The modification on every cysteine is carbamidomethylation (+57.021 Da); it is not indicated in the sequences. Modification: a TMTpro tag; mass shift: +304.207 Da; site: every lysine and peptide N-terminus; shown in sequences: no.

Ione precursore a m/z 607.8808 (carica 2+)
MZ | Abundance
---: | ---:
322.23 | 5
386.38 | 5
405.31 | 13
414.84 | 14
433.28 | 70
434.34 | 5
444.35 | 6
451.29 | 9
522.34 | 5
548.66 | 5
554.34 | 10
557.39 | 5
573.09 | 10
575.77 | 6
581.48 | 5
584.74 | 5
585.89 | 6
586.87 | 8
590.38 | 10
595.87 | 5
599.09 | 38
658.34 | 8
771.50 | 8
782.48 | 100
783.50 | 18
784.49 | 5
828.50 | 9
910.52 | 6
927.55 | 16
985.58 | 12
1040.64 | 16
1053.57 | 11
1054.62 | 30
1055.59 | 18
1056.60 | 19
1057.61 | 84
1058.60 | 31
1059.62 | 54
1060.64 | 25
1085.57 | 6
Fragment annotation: {"444.35": "y4", "557.39": "y5", "782.48": "y7", "433.28": "b1", "658.34": "b3", "771.50": "b4", "828.50": "b5", "927.55": "b6", "1040.64": "b7", "910.52": "b6-NH3", "405.31": "a1", "599.09": "parent-H2O++", "434.34": "b1 13C", "783.50": "y7 13C"}
Top hit: QPQLGVLR
Match probability: 99%
Intensity explained: 44%
Protein match: Denticleless protein homolog (DTL, Q9NZJ0)
Protein positions: 9-16
Species: Homo sapiens
Order not shown by the fragments: P2-Q3

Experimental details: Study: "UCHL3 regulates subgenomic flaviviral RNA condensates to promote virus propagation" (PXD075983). Species of origin: Homo sapiens. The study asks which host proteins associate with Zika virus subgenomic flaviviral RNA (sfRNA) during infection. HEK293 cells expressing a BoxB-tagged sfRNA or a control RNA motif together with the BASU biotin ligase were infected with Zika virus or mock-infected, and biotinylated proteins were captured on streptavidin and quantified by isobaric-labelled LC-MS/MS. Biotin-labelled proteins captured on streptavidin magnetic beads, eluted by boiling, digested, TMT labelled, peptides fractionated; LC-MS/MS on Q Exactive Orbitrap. Sample conditions: strain: HEK293; material: streptavidin pulldown of cell lysate; extract: biotinylated proteins (BASU proximity labelling, streptavidin enrichment); mixed conditions: ZIKV sfRNA-BoxB or control RNA motif, Zika virus or mock infection. Proteolytic enzyme: trypsin. MS2 spectra: CID, acquired on Q Exactive HF. Expect fragment mass errors of up to 0.5 m/z.